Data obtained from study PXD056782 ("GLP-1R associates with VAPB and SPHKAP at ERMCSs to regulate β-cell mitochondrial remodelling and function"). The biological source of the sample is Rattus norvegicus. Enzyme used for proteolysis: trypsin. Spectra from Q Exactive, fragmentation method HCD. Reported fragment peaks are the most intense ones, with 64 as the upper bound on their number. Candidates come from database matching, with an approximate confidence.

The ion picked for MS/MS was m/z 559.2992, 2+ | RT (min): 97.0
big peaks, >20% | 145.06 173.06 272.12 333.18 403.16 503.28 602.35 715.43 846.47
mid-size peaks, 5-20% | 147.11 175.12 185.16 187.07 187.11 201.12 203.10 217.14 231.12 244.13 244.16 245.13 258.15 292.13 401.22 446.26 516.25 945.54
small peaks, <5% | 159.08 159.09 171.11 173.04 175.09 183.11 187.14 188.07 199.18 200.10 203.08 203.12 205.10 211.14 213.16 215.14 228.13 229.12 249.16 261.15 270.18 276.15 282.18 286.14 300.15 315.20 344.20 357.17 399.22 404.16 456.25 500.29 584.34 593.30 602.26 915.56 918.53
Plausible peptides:
- (+43.01)-EVMIVGIGEK: 0.90
Modifications: carbamylation on the N-terminus
Elemental formula: C48H84N12O16S
Theoretical neutral mass: 1116.5849 Da
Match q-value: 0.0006
Precursor neutral mass: 1116.584 Da
Order not shown by the fragments: none
Fragment assignments:
145.06	a1
147.11	y1
159.08	GE-CO internal
171.11	GI internal
173.06	b1
185.16	IV-CO internal
187.07	GE internal
203.12	VM-CO internal
213.16	IV internal
217.14	MI-CO internal
228.13	GIG internal
231.12	VM internal
244.13	a2
245.13	MI internal
258.15	y2-H2O
270.18	IVG internal
272.12	b2
276.15	y2
300.15	IGE internal
333.18	y3
344.20	VMI internal
357.17	GIGE internal
401.22	MIVG internal
403.16	b3
446.26	y4
503.28	y5
516.25	b4
584.34	y6-H2O
602.35	y6
715.43	y7
846.47	y8
945.54	y9